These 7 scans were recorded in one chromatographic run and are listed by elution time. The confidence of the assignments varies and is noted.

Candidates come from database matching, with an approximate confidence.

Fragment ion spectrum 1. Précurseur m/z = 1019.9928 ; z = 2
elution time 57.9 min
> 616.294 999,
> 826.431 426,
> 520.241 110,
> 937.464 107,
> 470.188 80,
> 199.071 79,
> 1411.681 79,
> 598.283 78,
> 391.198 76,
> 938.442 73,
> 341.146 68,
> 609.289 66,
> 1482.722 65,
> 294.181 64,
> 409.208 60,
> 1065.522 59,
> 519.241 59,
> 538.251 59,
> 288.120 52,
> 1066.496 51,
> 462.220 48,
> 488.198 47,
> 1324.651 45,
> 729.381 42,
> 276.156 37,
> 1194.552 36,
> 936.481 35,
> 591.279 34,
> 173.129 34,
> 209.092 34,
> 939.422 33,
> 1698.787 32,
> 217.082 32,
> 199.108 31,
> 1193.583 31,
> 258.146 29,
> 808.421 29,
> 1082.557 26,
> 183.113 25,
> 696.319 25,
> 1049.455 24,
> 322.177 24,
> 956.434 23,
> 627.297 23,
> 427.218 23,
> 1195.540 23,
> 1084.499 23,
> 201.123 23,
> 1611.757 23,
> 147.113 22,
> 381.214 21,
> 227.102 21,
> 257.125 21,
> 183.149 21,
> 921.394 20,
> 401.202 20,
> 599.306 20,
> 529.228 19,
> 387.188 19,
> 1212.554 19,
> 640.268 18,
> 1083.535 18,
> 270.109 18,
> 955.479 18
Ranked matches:
#1 EPLSEASNQQQPLPGGEEK selected as M+1	0.99
Formula: C85H136N24O34 | Species: Mus musculus | Stretches of unproven order: E1-P2, N8-Q9, G16-E17
Annotation: 147.113 y1 | 276.156 y2 | 462.220 y4 | 519.241 y5 | 616.294 y6 | 729.381 y7 | 826.431 y8 | 1082.557 y10 | 1324.651 y12 | 1411.681 y13 | 1482.722 y14 | 1611.757 y15 | 1698.787 y16 | 227.102 b2 | 427.218 b4 | 627.297 b6 | 956.434 b9 | 1084.499 b10 | 1212.554 b11 | 258.146 y2-18 | 387.188 y3-18 | 598.283 y6-18 | 808.421 y8-18 | 936.481 y9-18 | 937.464 y9-17 | 1065.522 y10-17 | 1193.583 y11-17 | 209.092 b2-18 | 322.177 b3-18 | 409.208 b4-18 | 538.251 b5-18 | 609.289 b6-18 | 696.319 b7-18 | 199.108 a2 | 599.306 a6 | 173.129 int(LS-28) | 183.113 int(LS-18) | 199.071 int(SE-18) | 201.123 int(LS) | 217.082 int(SE) | 257.125 int(QQ) | 270.109 int(SEA-18) | 288.120 int(SEA) | 341.146 int(PGGE) | 401.202 int(LSEA) | 470.188 int(PGGEE) | 520.241 y5 13C

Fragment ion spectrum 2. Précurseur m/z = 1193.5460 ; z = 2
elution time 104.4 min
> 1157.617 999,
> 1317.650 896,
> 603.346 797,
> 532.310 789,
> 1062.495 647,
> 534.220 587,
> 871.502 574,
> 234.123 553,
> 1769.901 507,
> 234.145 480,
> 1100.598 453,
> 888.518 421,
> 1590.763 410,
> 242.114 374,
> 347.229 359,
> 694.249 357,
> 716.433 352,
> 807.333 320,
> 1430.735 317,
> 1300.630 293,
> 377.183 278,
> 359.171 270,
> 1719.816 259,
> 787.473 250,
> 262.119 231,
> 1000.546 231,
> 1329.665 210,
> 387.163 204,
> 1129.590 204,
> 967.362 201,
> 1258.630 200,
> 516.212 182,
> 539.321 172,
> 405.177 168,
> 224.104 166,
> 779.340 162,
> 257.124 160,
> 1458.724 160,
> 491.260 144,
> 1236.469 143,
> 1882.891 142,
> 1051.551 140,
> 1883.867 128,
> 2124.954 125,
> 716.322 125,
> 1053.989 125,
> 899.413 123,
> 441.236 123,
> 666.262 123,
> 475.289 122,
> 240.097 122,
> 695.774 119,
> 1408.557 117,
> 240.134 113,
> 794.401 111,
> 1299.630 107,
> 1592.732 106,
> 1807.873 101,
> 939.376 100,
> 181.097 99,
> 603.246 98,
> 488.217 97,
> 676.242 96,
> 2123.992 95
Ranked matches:
#1 NFPGSYEC(cam)IC(cam)GPDTALAGQISK selected as M+1	0.99
Formula: C102H157N27O35S2 | Stretches of unproven order: N1-F2, G4-Y6, P12-D13, S21-K22
Annotation: 234.145 y2 | 347.229 y3 | 475.289 y4 | 532.310 y5 | 603.346 y6 | 716.433 y7 | 787.473 y8 | 888.518 y9 | 1100.598 y11 | 1157.617 y12 | 1317.650 y13 | 1430.735 y14 | 1590.763 y15 | 1719.816 y16 | 2123.992 y20 | 1062.495 y20^2+ | 262.119 b2 | 359.171 b3 | 1299.630 y13-18 | 1300.630 y13-17 | 1053.989 y20-17^2+ | 234.123 a2 | 224.104 int(PGS-18) | 242.114 int(PGS) | 257.124 int(AGQ) | 405.177 int(PGSY) | 534.220 int(PGSYE) | 694.249 int(PGSYEC(cam))

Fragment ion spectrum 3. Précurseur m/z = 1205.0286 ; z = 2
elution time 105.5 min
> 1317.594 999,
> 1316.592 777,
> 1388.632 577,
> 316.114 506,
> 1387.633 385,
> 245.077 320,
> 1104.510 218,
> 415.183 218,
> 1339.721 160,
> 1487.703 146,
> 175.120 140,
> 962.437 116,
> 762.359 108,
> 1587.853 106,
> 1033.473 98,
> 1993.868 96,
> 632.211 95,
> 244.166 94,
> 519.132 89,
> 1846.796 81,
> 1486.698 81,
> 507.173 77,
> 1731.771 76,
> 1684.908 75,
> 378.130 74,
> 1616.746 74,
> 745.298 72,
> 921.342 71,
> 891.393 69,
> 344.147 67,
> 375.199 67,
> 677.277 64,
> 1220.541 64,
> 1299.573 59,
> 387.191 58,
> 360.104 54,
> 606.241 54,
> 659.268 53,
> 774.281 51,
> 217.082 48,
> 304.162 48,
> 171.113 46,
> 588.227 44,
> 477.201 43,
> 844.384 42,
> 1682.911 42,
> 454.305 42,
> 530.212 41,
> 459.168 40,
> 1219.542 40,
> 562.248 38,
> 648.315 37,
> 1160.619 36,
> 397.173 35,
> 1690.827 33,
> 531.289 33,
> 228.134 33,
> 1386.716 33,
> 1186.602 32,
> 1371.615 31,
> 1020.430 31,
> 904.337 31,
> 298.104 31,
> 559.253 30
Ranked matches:
#1 DEAVFDDEVAPDAAAENC(cam)LAER selected as M+2	0.99
Formula: C99H151N27O41S | Species: Mus musculus | Stretches of unproven order: D1-E2, D7-E8, C18-L19
Annotation: 175.120 y1 | 304.162 y2 | 375.199 y3 | 648.315 y5 | 762.359 y6 | 891.393 y7 | 962.437 y8 | 1033.473 y9 | 1104.510 y10 | 1219.542 y11 | 1316.592 y12 | 1387.633 y13 | 1486.698 y14 | 245.077 b2 | 316.114 b3 | 415.183 b4 | 562.248 b5 | 677.277 b6 | 921.342 b8 | 1299.573 y12-17 | 298.104 b3-18 | 397.173 b4-18 | 659.268 b6-18 | 217.082 a2 | 387.191 a4 | 171.113 int(AV) | 344.147 int(DEV) | 360.104 int(DDE) | 378.130 int(FDD) | 477.201 int(VFDD) | 507.173 int(FDDE) | 1220.541 y11 13C | 1317.594 y12 13C | 1388.632 y13 13C | 1487.703 y14 13C

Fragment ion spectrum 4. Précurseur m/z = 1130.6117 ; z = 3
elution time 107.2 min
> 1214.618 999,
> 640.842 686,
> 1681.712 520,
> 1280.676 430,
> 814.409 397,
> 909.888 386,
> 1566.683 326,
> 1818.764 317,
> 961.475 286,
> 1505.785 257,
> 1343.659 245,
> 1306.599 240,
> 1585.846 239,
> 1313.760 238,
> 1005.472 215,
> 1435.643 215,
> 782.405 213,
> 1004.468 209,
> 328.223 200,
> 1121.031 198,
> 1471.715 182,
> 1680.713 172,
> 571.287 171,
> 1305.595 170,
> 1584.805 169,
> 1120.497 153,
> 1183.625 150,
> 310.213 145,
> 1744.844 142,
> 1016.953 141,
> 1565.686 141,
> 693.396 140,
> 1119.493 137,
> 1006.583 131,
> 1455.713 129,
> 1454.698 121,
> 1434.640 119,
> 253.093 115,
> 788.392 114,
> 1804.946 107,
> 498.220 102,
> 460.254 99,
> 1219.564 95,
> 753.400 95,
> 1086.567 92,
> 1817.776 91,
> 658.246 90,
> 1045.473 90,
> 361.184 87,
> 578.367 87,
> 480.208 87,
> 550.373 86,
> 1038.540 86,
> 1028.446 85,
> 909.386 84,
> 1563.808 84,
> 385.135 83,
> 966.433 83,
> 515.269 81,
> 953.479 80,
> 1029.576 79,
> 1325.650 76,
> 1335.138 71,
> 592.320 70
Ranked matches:
#1 KPGSALPLQNPPLPPTFQPGAPPGPPPAGGPPPSR selected as M+1	0.60
Annotation: 1086.567 y12 | 1183.625 y13 | 592.320 y13^2+ | 1280.676 y14 | 640.842 y14^2+ | 1505.785 y17 | 753.400 y17^2+ | 1038.540 y22^2+ | 1006.583 b10 | 1313.760 b13 | 361.184 y8-17^2+ | 571.287 int(PPTFQ)

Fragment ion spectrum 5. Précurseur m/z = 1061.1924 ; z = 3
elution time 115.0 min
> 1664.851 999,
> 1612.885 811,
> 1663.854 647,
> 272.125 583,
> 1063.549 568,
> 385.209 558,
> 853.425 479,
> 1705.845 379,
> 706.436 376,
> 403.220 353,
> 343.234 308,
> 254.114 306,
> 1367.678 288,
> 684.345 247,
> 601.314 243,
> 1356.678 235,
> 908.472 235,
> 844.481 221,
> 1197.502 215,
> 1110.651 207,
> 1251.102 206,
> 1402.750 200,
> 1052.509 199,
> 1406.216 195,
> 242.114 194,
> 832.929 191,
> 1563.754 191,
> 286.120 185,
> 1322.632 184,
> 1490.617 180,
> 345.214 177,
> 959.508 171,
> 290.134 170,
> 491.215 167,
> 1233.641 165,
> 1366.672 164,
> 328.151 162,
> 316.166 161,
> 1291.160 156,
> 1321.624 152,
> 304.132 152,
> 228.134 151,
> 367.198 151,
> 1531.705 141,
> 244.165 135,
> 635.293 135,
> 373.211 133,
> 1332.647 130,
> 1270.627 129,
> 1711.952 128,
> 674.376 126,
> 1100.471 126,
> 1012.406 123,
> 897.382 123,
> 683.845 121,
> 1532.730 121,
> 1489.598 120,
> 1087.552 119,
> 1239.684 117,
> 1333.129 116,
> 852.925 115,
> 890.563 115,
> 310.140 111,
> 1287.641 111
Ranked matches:
#1 STTLIYPTEYC(cam)SVPGGFNKPPSEYFPVK selected as M+3	0.40
#2 STTLIYPTEYC(cam)SVPGGFN(deam)KPPSEYFPVK selected as M+2	0.15
The extra dalton could be deamidation or an isotope peak.
Annotation for the first candidate: 343.234 y3 | 1063.549 y9 | 1663.854 y15 | 290.134 b3 | 403.220 b4 | 272.125 b3-18 | 385.209 b4-18 | 310.140 int(PTE-18) | 328.151 int(PTE) | 491.215 int(YPTE) | 601.314 int(PGGFNK) | 1664.851 y15 13C

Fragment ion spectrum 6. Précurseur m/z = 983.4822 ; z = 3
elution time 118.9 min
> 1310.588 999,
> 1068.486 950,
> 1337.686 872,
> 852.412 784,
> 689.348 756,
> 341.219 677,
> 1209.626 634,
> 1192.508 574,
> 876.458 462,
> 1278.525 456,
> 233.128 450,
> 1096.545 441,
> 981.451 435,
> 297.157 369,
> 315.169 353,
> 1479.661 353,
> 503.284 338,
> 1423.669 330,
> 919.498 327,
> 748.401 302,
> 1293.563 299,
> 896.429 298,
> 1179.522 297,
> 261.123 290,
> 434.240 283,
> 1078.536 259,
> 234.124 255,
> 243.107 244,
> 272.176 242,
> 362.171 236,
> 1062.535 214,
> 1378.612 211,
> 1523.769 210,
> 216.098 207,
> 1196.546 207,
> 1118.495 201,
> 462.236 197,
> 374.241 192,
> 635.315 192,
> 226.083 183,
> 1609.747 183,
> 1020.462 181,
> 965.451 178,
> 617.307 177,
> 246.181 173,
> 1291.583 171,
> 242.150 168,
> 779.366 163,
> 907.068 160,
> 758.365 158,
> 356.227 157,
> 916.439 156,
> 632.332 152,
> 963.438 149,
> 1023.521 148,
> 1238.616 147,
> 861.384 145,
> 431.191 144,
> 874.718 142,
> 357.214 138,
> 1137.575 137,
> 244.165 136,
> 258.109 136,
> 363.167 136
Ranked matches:
#1 VTNFPEAHSIIQWINQSEYGEEQVK selected as M+2	0.99
Formula: C132H196N34O43 | Species: Mus musculus | Stretches of unproven order: V1-N3, P5-H8, S9-I10, V24-K25
Annotation: 246.181 y2 | 374.241 y3 | 503.284 y4 | 632.332 y5 | 689.348 y6 | 852.412 y7 | 981.451 y8 | 1068.486 y9 | 1196.546 y10 | 1310.588 y11 | 1423.669 y12 | 1609.747 y13 | 315.169 b3 | 462.236 b4 | 896.429 b8 | 1096.545 b10 | 1209.626 b11 | 1337.686 b12 | 1523.769 b13 | 356.227 y3-18 | 357.214 y3-17 | 963.438 y8-18 | 1179.522 y10-17 | 1293.563 y11-17 | 297.157 b3-18 | 965.451 b9-18 | 1078.536 b10-18 | 434.240 a4 | 216.098 int(TN) | 242.150 int(IQ) | 243.107 int(NQ) | 258.109 int(EQ) | 363.167 int(TNF) | 635.315 int(PEAHSI)

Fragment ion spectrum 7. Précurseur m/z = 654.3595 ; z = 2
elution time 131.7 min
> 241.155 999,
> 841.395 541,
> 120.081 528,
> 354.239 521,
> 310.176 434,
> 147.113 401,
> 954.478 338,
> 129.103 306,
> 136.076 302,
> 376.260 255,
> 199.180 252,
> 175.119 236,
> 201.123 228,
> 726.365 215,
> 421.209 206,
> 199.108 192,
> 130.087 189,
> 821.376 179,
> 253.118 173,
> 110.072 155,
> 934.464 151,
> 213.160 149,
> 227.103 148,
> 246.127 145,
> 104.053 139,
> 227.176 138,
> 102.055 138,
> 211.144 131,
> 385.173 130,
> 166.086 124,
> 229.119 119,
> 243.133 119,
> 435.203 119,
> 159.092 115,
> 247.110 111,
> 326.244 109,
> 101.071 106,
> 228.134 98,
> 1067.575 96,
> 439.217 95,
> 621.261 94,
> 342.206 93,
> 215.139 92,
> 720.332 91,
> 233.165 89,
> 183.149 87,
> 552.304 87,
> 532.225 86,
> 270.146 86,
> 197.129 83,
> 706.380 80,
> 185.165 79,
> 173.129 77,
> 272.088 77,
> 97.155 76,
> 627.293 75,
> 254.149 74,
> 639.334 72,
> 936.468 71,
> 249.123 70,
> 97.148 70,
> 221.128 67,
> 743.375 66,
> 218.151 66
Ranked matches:
#1 (fo)-IVLLDSSLEYK	0.90
Formula: C60H98N12O20 | Error: +1.8 ppm | Species: Mus musculus | Stretches of unproven order: I1-V2
Annotation: 147.113 y1 | 310.176 y2 | 439.217 y3 | 552.304 y4 | 639.334 y5 | 726.365 y6 | 841.395 y7 | 954.478 y8 | 241.155 b2 | 354.239 b3 | 129.103 y1-18 | 130.087 y1-17 | 421.209 y3-18 | 936.468 y8-18 | 213.160 a2 | 326.244 a3 | 173.129 int(SL-28) | 199.180 int(LL-28) | 201.123 int(SL) | 215.139 int(LE-28) | 227.176 int(LL) | 229.119 int(LD) | 243.133 int(LE) | 342.206 int(LLD) | 102.055 imm. E | 136.076 imm. Y

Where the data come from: Sample from Mus musculus. The study characterises ZNG1 (a COG0523 GTPase) as a zinc metallochaperone that activates the zinc metalloprotease METAP1 and regulates cellular zinc homeostasis. Mouse tissues from wild-type and Zng1 knockout mice, some fed a low-zinc diet, were analysed by shotgun and targeted or data-independent proteomics. Only a single wild-type run is deposited here. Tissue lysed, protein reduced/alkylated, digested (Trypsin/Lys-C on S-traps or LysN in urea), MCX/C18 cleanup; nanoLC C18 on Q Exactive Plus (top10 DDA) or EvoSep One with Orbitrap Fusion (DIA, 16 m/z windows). The enzyme used for digestion was trypsin. How were the ions fragmented? By HCD.